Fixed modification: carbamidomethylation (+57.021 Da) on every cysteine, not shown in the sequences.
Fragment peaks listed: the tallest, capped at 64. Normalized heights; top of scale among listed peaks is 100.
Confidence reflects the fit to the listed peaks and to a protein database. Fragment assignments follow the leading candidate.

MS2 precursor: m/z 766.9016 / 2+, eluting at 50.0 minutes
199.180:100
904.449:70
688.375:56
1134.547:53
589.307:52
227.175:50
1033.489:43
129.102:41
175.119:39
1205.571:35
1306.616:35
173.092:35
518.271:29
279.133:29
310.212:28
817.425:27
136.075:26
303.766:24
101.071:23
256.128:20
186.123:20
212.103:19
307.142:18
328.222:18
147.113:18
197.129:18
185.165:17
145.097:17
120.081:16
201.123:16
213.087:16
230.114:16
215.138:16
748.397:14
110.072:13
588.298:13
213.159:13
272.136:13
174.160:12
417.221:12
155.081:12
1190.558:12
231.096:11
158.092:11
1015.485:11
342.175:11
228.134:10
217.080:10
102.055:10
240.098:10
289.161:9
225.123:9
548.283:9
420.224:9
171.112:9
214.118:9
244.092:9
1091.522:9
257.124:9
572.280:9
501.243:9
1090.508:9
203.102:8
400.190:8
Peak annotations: 101.071 (imm. Q), 102.055 (imm. E), 145.097 (int. TA-CO), 155.081 (int. TA-H2O), 158.092 (y1-NH3), 171.112 (int. VA), 173.092 (int. TA), 175.119 (y1), 197.129 (int. LT-H2O), 199.180 (a2), 203.102 (int. TE-CO), 212.103 (int. TQ-H2O), 213.087 (int. TE-H2O), 215.138 (int. LT), 217.080 (int. ES), 227.175 (b2), 230.114 (int. TQ), 231.096 (int. TE), 272.136 (y2-NH3), 289.161 (y2), 310.212 (b3-H2O), 328.222 (b3), 400.190 (y3-NH3), 417.221 (y3), 501.243 (y4-NH3), 518.271 (y4), 572.280 (y5-NH3), 589.307 (y5), 688.375 (y6), 817.425 (y7), 904.449 (y8), 1015.485 (y9-H2O), 1033.489 (y9), 1134.547 (y10), 1205.571 (y11), 1306.616 (y12)
Possible identities:
* LLTATESEVATQNR [0.99]
Intensity explained: 69%; Bonds covered: 12 of 13; Source protein: Tropomyosin-2 (Tm2, P09491); Protein positions: 77-90; Precursor neutral mass: 1531.789 Da; Order not shown by the fragments: none

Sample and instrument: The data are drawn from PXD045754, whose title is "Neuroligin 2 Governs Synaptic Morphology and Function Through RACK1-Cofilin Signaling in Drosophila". The specimen is from Drosophila melanogaster. Conditions of this sample: extract: affinity pull-down. The digest was prepared with trypsin. Mass spectrometer: Q Exactive. Fragmentation method: HCD.